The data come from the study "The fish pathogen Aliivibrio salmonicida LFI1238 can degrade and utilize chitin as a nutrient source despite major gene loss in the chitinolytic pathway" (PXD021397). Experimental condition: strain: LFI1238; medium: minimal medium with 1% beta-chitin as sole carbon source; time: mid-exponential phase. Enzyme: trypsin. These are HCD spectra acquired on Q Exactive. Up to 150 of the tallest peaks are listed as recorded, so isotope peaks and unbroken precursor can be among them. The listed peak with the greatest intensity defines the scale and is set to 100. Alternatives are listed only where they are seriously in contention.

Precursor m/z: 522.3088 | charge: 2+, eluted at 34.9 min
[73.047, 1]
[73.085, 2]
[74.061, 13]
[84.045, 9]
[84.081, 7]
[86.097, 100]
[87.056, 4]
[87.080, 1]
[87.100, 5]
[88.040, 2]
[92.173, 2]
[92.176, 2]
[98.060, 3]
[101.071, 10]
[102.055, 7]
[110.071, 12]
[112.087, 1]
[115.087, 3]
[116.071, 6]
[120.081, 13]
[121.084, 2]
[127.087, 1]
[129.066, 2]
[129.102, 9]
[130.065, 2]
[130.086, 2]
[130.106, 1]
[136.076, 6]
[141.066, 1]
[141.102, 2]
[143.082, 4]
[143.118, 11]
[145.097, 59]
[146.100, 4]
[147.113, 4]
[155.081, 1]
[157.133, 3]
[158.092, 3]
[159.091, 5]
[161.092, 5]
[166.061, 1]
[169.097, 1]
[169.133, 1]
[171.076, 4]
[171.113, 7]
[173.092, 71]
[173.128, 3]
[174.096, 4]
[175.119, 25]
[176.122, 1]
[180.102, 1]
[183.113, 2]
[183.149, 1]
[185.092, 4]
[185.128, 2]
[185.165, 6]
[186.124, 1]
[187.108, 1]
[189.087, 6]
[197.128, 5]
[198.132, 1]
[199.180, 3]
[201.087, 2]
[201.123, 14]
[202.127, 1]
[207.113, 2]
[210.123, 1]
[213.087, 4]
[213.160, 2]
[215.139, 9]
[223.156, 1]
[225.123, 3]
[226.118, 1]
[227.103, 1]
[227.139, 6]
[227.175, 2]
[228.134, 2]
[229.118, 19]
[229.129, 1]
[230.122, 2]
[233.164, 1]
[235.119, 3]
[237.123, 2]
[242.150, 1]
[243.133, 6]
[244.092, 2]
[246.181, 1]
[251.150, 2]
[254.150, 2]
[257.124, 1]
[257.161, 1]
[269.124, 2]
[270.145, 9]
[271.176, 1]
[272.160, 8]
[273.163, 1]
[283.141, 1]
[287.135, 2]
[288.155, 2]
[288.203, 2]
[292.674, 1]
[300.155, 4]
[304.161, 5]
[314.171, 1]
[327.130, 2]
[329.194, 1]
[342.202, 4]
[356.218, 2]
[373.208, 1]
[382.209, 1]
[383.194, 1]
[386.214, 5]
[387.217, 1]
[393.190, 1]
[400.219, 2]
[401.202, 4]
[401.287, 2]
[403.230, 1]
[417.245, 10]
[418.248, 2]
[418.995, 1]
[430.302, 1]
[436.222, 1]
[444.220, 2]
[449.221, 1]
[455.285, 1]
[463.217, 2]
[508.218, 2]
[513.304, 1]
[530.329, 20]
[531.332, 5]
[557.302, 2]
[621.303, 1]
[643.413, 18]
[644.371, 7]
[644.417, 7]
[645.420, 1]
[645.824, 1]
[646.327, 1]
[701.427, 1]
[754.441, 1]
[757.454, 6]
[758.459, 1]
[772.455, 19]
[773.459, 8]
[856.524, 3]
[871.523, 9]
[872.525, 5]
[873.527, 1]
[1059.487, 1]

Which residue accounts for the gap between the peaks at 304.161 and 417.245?
Subtraction gives 113.084, which matches the residue mass of leucine or isoleucine (L/I) (113.084).

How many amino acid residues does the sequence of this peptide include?
Length: 9 residues.

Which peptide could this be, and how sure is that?
TAVEILLER
Match probability: 0.99
Next best: none in contention

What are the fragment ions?
86.097 → imm L/I
173.092 → b2
145.097 → a2
175.119 → y1
530.329 → y4
229.118 → int(VE)
772.455 → y6
643.413 → y5
201.123 → int(VE-CO)
74.061 → a1
143.118 → int(AV-CO)
417.245 → y3
84.045 → imm E-H2O
215.139 → int(EI-CO)
871.523 → y7
272.160 → b3
773.459 → y6 iso1
171.113 → int(AV)
644.417 → y5 iso1
102.055 → imm E
243.133 → int(EI)
872.525 → y7 iso1
304.161 → y2
531.332 → y4 iso1
87.100 → imm L/I iso1
174.096 → b2 iso1
401.202 → b4
146.100 → a2 iso1
300.155 → int(AVE)
342.202 → int(VEI)
158.092 → y1-NH3
225.123 → int(EI-H2O)
199.180 → int(IL-CO)
287.135 → y2-NH3
356.218 → int(EIL)
254.150 → b3-H2O
230.122 → int(VE) iso1
400.219 → y3-NH3
227.175 → int(IL)
418.248 → y3 iso1
202.127 → int(VE-CO) iso1
112.087 → imm R-NH3
176.122 → y1 iso1
155.081 → b2-H2O
513.304 → precursor-H2O++
383.194 → b4-H2O
373.208 → a4
645.420 → y5 iso2
873.527 → y7 iso2
754.441 → y6-H2O
455.285 → int(VEIL)
273.163 → b3 iso1

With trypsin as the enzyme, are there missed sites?
The peptide contains none.

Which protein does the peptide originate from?
HTH-type transcriptional repressor PurR (purR, B6EH86), residues 299 to 307.

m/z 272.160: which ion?
The annotation at m/z 272.160 is b3, which stands for the first 3 residues (TAV), charge 1+.